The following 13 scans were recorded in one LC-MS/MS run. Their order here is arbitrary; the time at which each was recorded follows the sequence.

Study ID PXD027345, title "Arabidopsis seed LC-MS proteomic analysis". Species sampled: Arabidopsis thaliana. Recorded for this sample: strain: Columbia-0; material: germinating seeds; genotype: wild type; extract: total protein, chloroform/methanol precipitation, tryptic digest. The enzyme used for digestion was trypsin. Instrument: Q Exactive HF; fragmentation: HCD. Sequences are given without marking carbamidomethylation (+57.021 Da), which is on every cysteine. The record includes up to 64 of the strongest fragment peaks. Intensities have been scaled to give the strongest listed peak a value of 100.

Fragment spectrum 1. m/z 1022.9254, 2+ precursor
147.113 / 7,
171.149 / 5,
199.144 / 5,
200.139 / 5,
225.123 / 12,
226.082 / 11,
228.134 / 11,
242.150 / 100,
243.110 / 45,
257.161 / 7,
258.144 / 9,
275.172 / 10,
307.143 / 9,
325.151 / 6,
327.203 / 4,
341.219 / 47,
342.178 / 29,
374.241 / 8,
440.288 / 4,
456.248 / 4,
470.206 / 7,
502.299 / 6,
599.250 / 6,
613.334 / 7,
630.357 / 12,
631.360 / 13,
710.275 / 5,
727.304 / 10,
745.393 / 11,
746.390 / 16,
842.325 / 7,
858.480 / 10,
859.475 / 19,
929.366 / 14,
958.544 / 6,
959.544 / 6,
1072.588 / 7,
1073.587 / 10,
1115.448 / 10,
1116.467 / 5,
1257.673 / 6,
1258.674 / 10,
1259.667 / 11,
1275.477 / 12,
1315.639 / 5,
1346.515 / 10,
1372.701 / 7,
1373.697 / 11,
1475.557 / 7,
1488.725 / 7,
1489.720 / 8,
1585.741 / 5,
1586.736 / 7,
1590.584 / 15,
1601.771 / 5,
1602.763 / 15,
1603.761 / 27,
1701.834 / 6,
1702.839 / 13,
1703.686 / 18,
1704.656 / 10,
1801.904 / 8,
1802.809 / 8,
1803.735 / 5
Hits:
1) NQVLDEACWSDQEYCK (confidence 0.99)
Ions assigned: 147.113 y1, 307.143 y2, 470.206 y3, 599.250 y4, 727.304 y5, 929.366 y7, 1115.448 y8, 1275.477 y9, 1346.515 y10, 1475.557 y11, 1590.584 y12, 243.110 b2, 342.178 b3, 710.275 y5-NH3, 226.082 b2-NH3, 325.151 b3-NH3, 341.219 internal QVL, 456.248 internal QVLD
Elution time: 30.5 minutes

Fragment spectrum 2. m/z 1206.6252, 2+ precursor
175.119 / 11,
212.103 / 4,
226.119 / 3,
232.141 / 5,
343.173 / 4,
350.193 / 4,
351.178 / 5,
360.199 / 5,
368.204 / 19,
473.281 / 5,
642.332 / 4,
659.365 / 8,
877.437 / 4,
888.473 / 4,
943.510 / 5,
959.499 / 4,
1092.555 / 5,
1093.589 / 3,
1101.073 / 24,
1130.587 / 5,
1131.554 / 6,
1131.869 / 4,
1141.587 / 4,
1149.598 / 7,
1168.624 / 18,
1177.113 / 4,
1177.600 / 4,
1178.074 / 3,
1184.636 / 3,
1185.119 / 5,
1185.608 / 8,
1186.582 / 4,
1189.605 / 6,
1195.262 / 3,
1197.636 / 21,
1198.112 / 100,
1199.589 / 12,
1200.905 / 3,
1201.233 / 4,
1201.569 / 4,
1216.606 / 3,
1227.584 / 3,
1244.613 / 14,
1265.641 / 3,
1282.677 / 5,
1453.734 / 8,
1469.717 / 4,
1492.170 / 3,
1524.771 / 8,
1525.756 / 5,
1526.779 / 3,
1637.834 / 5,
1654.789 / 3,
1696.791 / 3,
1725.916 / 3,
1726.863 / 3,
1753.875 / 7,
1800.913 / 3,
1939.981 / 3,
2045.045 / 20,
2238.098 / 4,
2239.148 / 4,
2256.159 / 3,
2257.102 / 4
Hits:
1) NPRPFYLAGNNPQGQVWLQGR (confidence 0.99)
Ions assigned: 175.119 y1, 232.141 y2, 360.199 y3, 473.281 y4, 659.365 y5, 943.510 y8, 1168.624 y10, 1282.677 y11, 1453.734 y13, 1524.771 y14, 1637.834 y15, 1800.913 y16, 2045.045 y18, 1101.073 y19(2+), 1149.598 y20(2+), 212.103 b2, 368.204 b3, 888.473 b7, 959.499 b8, 1130.587 b10, 1244.613 b11, 1469.717 b13, 1526.779 b14, 1654.789 b15, 1753.875 b16, 877.437 b16(2+), 1939.981 b17, 2238.098 b20, 343.173 y3-NH3, 642.332 y5-NH3, 1265.641 y11-NH3, 1092.555 y19-NH3(2+), 350.193 b3-H2O, 351.178 b3-NH3, 1227.584 b11-NH3, 1197.636 p-H2O(2+), 1198.112 p-NH3(2+), 226.119 internal PQ
Elution time: 37.0 minutes

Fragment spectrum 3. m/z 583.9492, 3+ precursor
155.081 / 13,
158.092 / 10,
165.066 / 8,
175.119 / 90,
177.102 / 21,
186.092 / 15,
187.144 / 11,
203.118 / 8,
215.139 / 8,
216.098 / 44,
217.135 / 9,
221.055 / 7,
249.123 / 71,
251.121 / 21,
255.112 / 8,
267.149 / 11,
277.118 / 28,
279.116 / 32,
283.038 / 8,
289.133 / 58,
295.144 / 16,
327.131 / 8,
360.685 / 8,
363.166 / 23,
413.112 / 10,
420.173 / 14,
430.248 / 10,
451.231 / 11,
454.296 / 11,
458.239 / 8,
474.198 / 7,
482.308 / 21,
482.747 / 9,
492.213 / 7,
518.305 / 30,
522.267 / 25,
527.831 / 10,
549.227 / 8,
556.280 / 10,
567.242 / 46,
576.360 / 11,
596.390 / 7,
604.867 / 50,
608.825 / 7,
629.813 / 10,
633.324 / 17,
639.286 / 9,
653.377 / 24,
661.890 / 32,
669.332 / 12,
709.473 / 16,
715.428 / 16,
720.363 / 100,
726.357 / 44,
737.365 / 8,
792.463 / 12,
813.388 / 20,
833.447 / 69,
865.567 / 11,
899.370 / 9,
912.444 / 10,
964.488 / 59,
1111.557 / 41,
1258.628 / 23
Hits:
1) FESQFFMISDTNKR (confidence 0.99)
Ions assigned: 175.119 y1, 518.305 y4, 720.363 y6, 360.685 y6(2+), 833.447 y7, 964.488 y8, 482.747 y8(2+), 1111.557 y9, 556.280 y9(2+), 1258.628 y10, 629.813 y10(2+), 737.365 y12(2+), 277.118 b2, 492.213 b4, 158.092 y1-NH3, 474.198 b4-H2O, 899.370 b7-H2O, 249.123 a2, 216.098 internal SQ, 251.121 internal FM-CO, 267.149 internal FF-CO, 279.116 internal FM, 295.144 internal FF, 363.166 internal SQF
Elution time: 33.7 minutes

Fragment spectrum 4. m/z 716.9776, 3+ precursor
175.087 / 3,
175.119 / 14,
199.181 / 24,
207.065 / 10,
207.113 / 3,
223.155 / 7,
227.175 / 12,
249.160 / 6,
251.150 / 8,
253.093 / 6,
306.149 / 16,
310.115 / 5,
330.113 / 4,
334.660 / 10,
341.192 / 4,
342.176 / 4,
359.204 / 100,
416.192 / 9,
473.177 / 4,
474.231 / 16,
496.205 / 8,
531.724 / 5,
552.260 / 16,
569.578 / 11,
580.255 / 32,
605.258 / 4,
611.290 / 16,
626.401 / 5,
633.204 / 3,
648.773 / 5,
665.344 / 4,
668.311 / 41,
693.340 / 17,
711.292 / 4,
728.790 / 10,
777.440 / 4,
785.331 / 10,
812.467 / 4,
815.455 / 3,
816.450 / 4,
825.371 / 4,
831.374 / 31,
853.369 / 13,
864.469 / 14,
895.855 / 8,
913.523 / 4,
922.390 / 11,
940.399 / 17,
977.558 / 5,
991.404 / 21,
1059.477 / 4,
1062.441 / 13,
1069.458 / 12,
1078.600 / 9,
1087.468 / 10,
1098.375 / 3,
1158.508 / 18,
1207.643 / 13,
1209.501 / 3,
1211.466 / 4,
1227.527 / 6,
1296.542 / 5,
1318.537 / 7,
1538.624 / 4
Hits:
1) [Gln->pyro-Glu]-QMSLHLCSFACYGHDPSR (confidence 0.99)
Ions assigned: 175.119 y1, 359.204 y3, 474.231 y4, 611.290 y5, 306.149 y5(2+), 668.311 y6, 334.660 y6(2+), 831.374 y7, 416.192 y7(2+), 991.404 y8, 496.205 y8(2+), 1062.441 y9, 531.724 y9(2+), 1209.501 y10, 605.258 y10(2+), 1296.542 y11, 648.773 y11(2+), 728.790 y12(2+), 785.331 y13(2+), 330.113 b3, 580.255 b5, 693.340 b6, 853.369 b7, 940.399 b8, 1087.468 b9, 1158.508 b10, 1318.537 b11, 1538.624 b13, 895.855 b15(2+), 341.192 y3-H2O, 342.176 y3-NH3, 922.390 b8-H2O, 1069.458 b9-H2O, 552.260 a5, 665.344 a6, 825.371 a7, 1059.477 a9, 711.292 p-NH3(3+), 223.155 internal LH-CO, 251.150 internal LH, 253.093 internal HD, 310.115 internal GHD, 473.177 internal YGHD
Elution time: 38.2 minutes

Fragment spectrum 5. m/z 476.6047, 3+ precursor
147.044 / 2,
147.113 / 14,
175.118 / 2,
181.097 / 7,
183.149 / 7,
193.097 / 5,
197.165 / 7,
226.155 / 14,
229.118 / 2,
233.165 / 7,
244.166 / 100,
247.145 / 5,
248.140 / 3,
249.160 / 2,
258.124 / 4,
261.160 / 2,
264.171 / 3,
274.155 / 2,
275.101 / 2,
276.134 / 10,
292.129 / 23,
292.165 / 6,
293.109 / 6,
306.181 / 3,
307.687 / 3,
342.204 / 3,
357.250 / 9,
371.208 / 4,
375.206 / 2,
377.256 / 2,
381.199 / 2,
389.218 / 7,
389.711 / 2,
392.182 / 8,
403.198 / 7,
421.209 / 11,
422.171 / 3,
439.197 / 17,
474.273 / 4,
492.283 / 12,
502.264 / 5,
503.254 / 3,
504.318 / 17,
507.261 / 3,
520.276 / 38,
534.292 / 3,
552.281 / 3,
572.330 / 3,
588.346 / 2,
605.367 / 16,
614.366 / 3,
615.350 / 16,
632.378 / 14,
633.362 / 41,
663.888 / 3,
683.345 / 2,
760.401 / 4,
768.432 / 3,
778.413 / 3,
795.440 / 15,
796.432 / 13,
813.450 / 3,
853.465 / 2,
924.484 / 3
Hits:
1) KYEVIYQFIPK (confidence 0.99)
Ions assigned: 147.113 y1, 244.166 y2, 357.250 y3, 504.318 y4, 632.378 y5, 795.440 y6, 292.165 b2, 421.209 b3, 520.276 b4, 633.362 b5, 796.432 b6, 924.484 b7, 226.155 y2-H2O, 274.155 b2-H2O, 403.198 b3-H2O, 502.264 b4-H2O, 503.254 b4-NH3, 615.350 b5-H2O, 778.413 b6-H2O, 389.711 b6-H2O(2+), 264.171 a2, 492.283 a4, 605.367 a5, 768.432 a6, 229.118 internal EV, 233.165 internal FI-CO, 248.140 internal QF-CO, 261.160 internal FI, 276.134 internal QF, 292.129 internal YQ, 342.204 internal EVI, 389.218 internal QFI, 392.182 internal YEV, 439.197 internal YQF, 552.281 internal IYQF
Elution time: 38.0 minutes

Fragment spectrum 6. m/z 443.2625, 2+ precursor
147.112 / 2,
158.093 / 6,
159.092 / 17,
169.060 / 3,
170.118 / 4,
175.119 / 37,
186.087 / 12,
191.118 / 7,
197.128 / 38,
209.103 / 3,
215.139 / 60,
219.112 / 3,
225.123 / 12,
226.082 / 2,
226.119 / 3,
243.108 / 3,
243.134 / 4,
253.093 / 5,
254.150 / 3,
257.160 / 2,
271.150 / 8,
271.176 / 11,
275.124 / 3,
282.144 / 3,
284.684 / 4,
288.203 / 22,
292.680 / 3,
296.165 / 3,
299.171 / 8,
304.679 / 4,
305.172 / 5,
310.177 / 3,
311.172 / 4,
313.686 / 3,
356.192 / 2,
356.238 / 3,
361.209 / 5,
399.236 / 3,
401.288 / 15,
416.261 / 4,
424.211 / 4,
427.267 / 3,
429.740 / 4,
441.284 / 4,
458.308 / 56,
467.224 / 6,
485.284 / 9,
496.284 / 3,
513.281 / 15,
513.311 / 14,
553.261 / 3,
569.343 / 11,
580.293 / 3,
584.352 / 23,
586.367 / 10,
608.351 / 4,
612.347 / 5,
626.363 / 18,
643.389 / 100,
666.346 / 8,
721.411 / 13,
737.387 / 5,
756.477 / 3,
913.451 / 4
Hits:
1) EIGQGIIR (confidence 0.99)
Ions assigned: 175.119 y1, 288.203 y2, 401.288 y3, 458.308 y4, 586.367 y5, 643.389 y6, 756.477 y7, 243.134 b2, 158.093 y1-NH3, 271.176 y2-NH3, 441.284 y4-NH3, 569.343 y5-NH3, 626.363 y6-NH3, 313.686 y6-NH3(2+), 225.123 b2-H2O, 282.144 b3-H2O, 467.224 b5-H2O, 215.139 a2, 186.087 internal GQ, 243.108 internal GQG, 299.171 internal IGQ, 356.192 internal IGQG
Elution time: 21.1 minutes

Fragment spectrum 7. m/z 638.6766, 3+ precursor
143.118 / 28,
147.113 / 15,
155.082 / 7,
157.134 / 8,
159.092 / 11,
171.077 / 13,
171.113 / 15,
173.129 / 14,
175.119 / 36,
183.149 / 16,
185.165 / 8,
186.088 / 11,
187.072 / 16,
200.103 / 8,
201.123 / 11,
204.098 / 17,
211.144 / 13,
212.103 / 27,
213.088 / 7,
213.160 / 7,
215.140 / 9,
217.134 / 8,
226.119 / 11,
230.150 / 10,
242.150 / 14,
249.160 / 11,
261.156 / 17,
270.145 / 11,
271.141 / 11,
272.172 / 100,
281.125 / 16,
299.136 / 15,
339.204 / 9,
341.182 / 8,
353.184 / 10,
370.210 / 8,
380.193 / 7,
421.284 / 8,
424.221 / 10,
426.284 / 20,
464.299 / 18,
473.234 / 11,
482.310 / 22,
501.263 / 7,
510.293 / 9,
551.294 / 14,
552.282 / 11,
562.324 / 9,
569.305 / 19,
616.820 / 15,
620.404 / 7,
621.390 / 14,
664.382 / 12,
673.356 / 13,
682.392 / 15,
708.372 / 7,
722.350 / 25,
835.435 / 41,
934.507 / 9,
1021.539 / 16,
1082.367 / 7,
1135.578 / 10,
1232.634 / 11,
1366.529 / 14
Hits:
1) QAALGAGIPNSVICTTVNK (confidence 0.99)
Ions assigned: 147.113 y1, 261.156 y2, 562.324 y5, 722.350 y6, 835.435 y7, 934.507 y8, 1021.539 y9, 1135.578 y10, 1232.634 y11, 616.820 y11(2+), 673.356 y12(2+), 200.103 b2, 271.141 b3, 569.305 b7, 682.392 b8, 424.221 b5-NH3, 551.294 b7-H2O, 552.282 b7-NH3, 664.382 b8-H2O, 186.088 internal GAG, 242.150 internal ALG, 281.125 internal PNS-H2O, 299.136 internal PNS, 339.204 internal AGIP
Elution time: 37.1 minutes

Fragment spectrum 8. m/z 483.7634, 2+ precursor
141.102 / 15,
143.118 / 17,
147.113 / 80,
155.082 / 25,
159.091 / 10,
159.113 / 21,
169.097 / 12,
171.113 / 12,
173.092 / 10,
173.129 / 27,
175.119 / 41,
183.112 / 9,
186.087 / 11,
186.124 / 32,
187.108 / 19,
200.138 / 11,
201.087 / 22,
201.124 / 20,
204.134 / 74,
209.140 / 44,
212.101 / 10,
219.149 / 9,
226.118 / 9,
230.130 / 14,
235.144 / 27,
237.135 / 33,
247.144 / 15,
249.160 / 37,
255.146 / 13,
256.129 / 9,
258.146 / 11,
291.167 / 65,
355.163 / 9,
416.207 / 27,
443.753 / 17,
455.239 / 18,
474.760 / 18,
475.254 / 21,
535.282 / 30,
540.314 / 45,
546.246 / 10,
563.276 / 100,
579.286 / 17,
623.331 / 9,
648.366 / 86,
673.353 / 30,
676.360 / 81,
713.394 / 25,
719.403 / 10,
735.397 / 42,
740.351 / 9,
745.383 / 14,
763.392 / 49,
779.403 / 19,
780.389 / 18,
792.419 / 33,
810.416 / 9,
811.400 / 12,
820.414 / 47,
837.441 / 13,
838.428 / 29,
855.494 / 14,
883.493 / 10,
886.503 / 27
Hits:
1) RAMGFLSGK (confidence 0.99)
Ions assigned: 147.113 y1, 204.134 y2, 291.167 y3, 810.416 y8, 416.207 b4, 563.276 b5, 676.360 b6, 763.392 b7, 820.414 b8, 186.124 y2-H2O, 187.108 y2-NH3, 546.246 b5-NH3, 745.383 b7-H2O, 535.282 a5, 648.366 a6, 735.397 a7, 792.419 a8, 474.760 p-H2O(2+), 475.254 p-NH3(2+), 258.146 internal LSG
Elution time: 17.2 minutes

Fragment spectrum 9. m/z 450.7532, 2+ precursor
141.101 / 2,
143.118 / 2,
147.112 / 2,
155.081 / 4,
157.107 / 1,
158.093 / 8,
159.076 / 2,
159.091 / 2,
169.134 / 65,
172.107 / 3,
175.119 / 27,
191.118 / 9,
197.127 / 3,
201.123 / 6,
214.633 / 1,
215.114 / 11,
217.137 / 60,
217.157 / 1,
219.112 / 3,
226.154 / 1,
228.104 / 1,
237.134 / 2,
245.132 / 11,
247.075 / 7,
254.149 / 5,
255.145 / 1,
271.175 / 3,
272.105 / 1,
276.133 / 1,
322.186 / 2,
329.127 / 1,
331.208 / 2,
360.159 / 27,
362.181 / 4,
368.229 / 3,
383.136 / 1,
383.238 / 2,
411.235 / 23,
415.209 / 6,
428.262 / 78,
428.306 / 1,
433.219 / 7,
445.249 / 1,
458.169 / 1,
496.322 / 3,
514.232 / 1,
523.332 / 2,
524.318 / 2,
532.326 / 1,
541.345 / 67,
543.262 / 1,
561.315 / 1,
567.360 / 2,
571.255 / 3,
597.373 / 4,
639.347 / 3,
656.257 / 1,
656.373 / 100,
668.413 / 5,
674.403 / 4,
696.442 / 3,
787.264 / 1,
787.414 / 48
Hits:
1) IMDIPGVR (confidence 0.99)
Ions assigned: 175.119 y1, 331.208 y3, 428.262 y4, 214.633 y4(2+), 541.345 y5, 271.175 y5(2+), 656.373 y6, 787.414 y7, 245.132 b2, 360.159 b3, 157.107 y1-H2O, 158.093 y1-NH3, 411.235 y4-NH3, 524.318 y5-NH3, 639.347 y6-NH3, 217.137 a2, 155.081 internal PG, 247.075 internal MD, 254.149 internal PGV
Elution time: 28.6 minutes

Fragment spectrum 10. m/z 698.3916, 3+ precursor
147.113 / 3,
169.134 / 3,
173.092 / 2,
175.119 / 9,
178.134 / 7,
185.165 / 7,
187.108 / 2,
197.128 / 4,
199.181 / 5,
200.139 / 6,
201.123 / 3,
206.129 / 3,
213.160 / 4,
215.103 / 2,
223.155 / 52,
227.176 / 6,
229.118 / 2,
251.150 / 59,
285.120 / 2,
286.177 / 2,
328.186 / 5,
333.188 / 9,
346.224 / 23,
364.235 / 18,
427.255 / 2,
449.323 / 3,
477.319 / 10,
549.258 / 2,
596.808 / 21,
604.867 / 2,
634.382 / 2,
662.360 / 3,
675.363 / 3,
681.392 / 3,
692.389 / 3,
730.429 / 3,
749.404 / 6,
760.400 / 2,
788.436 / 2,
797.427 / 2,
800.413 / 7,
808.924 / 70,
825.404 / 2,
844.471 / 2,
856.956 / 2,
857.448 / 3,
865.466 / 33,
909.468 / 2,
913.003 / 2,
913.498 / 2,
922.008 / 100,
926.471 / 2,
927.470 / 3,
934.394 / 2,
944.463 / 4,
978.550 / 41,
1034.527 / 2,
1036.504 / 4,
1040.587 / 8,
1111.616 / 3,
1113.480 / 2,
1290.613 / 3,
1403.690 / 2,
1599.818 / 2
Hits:
1) HLLLPVIDRNPYLSEGTR (confidence 0.99)
Ions assigned: 175.119 y1, 333.188 y3, 549.258 y5, 825.404 y7, 1036.504 y9, 596.808 y10(2+), 760.400 y13(2+), 808.924 y14(2+), 865.466 y15(2+), 922.008 y16(2+), 978.550 y17(2+), 251.150 b2, 364.235 b3, 477.319 b4, 1290.613 y11-NH3, 1403.690 y12-NH3, 1599.818 y14-NH3, 800.413 y14-NH3(2+), 856.956 y15-NH3(2+), 913.003 y16-H2O(2+), 913.498 y16-NH3(2+), 346.224 b3-H2O, 223.155 a2, 449.323 a4, 692.389 p-H2O(3+), 169.134 internal PV-CO, 185.165 internal VI-CO, 197.128 internal PV, 199.181 internal LL-CO, 201.123 internal LS, 213.160 internal VI, 227.176 internal LL, 229.118 internal ID, 328.186 internal VID
Elution time: 38.8 minutes

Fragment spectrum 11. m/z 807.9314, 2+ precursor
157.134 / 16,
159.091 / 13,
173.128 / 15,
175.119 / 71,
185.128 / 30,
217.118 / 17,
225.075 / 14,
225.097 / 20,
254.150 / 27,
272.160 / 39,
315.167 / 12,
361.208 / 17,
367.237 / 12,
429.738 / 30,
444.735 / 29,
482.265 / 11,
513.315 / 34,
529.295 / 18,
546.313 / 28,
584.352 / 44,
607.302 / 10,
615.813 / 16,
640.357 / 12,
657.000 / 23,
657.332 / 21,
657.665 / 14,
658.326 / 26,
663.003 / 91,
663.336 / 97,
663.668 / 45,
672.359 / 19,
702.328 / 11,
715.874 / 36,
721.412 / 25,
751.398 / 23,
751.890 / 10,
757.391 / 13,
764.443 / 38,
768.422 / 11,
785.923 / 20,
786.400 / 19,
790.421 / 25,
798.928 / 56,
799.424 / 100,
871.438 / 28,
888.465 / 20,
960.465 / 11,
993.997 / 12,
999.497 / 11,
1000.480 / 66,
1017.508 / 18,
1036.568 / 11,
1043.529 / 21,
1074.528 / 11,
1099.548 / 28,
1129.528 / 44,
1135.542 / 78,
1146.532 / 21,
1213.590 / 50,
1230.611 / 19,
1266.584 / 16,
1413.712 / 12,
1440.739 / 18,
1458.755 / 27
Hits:
1) LASINVENVETNRR (confidence 0.99)
Ions assigned: 175.119 y1, 546.313 y4, 888.465 y7, 444.735 y7(2+), 1017.508 y8, 1230.611 y10, 615.813 y10(2+), 672.359 y11(2+), 715.874 y12(2+), 751.398 y13(2+), 185.128 b2, 272.160 b3, 1440.739 b13, 658.326 y5-NH3, 757.391 y6-NH3, 871.438 y7-NH3, 999.497 y8-H2O, 1000.480 y8-NH3, 1099.548 y9-NH3, 1213.590 y10-NH3, 607.302 y10-NH3(2+), 1413.712 y12-NH3, 254.150 b3-H2O, 367.237 b4-H2O, 482.265 b5-NH3, 157.134 a2, 798.928 p-H2O(2+), 799.424 p-NH3(2+), 315.167 internal SIN
Elution time: 20.7 minutes

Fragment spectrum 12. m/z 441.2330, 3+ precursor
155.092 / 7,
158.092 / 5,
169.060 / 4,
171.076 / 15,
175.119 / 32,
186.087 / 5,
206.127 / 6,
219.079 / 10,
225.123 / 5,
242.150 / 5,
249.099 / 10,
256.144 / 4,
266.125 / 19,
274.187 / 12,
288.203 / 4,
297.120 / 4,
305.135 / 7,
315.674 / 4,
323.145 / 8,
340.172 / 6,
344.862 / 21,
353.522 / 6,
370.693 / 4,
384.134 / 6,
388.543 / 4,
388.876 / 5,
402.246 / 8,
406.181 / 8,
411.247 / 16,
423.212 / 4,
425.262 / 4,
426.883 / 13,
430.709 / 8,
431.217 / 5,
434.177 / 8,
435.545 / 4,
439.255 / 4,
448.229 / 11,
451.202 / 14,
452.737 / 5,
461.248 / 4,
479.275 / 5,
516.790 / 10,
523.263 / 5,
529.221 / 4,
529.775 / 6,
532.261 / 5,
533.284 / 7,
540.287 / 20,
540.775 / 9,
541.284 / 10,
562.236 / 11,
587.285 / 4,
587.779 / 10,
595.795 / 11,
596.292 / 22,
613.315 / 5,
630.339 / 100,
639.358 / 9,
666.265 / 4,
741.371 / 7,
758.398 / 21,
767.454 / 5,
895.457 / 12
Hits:
1) LQGQHQPMQVR (confidence 0.99)
Ions assigned: 175.119 y1, 274.187 y2, 402.246 y3, 533.284 y4, 630.339 y5, 315.674 y5(2+), 758.398 y6, 895.457 y7, 448.229 y7(2+), 540.775 y9(2+), 242.150 b2, 158.092 y1-NH3, 613.315 y5-NH3, 741.371 y6-NH3, 532.261 y9-NH3(2+), 596.292 y10-NH3(2+), 225.123 b2-NH3, 186.087 internal QG, 266.125 internal QH, 323.145 internal GQH, 451.202 internal QGQH
Elution time: 14.4 minutes

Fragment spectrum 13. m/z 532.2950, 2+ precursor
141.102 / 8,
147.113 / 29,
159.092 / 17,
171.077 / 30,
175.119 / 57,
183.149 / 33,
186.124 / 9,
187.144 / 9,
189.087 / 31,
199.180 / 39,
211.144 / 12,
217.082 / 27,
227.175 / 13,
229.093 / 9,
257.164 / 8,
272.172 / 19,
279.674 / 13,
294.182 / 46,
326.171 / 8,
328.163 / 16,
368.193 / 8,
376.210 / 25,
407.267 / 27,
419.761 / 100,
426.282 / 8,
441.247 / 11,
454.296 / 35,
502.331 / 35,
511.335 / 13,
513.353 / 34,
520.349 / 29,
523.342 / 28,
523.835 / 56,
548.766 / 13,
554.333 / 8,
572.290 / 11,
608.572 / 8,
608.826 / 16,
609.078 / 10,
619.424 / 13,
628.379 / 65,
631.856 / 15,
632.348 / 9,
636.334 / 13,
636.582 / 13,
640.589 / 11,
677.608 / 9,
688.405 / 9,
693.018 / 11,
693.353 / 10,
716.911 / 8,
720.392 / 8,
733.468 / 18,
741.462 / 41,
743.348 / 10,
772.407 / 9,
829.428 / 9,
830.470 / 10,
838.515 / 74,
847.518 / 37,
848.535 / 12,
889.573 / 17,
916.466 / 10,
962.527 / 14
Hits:
1) TDNNVLLFK (confidence 0.99)
Ions assigned: 147.113 y1, 294.182 y2, 407.267 y3, 520.349 y4, 619.424 y5, 733.468 y6, 847.518 y7, 962.527 y8, 217.082 b2, 830.470 y7-NH3, 189.087 a2, 328.163 internal NNV, 441.247 internal NNVL
Likely also present: LLPLDLRPK, 2+, precursor 532.85. Ions: 227.175 b2, 513.353 y4, 628.379 y5, 741.462 y6, 838.515 y7
Elution time: 29.5 minutes